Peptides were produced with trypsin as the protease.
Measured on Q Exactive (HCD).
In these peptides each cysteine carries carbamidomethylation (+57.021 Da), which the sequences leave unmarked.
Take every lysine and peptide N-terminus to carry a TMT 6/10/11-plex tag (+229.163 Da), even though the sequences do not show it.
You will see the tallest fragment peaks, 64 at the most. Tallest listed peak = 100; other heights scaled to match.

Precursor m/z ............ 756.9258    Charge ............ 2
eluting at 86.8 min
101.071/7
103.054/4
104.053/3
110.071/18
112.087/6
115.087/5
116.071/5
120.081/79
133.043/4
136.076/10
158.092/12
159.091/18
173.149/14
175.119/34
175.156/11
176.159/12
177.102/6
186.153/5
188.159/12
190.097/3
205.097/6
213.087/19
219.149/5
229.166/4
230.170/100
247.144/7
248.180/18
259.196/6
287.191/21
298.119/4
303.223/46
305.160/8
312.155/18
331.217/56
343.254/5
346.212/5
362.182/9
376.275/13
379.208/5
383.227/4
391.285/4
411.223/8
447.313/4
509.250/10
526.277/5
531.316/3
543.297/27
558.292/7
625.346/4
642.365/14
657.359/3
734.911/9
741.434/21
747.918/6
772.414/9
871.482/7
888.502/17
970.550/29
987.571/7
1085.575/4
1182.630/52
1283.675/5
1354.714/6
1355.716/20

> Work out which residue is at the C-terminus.
Arginine (R).

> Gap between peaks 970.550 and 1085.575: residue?
Gap 115.025: aspartate (D), residue mass 115.027.

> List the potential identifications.
TPDVVFVFGFR (prob. 0.99)

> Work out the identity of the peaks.
112.087 (Imm-R-NH3), 120.081 (Imm-F), 158.092 (y1-NH3), 175.119 (y1), 177.102 (FG-CO internal), 205.097 (FG internal), 213.087 (PD internal), 219.149 (VF-CO internal), 230.170 (intact tag), 247.144 (VF internal), 303.223 (a1), 305.160 (y2-NH3), 312.155 (PDV internal), 331.217 (b1), 346.212 (VVF internal), 362.182 (y3-NH3), 379.208 (y3), 411.223 (PDVV internal), 509.250 (y4-NH3), 526.277 (y4), 543.297 (b3), 558.292 (PDVVF internal), 625.346 (y5), 642.365 (b4), 657.359 (PDVVFV internal), 741.434 (b5), 747.918 (precursor-H2O(2+)), 772.414 (y6), 871.482 (y7), 888.502 (b6), 970.550 (y8), 987.571 (b7), 1085.575 (y9), 1182.630 (y10)

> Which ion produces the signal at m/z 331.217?
m/z 331.217 corresponds to b1, i.e. the first residue (T), charge 1+.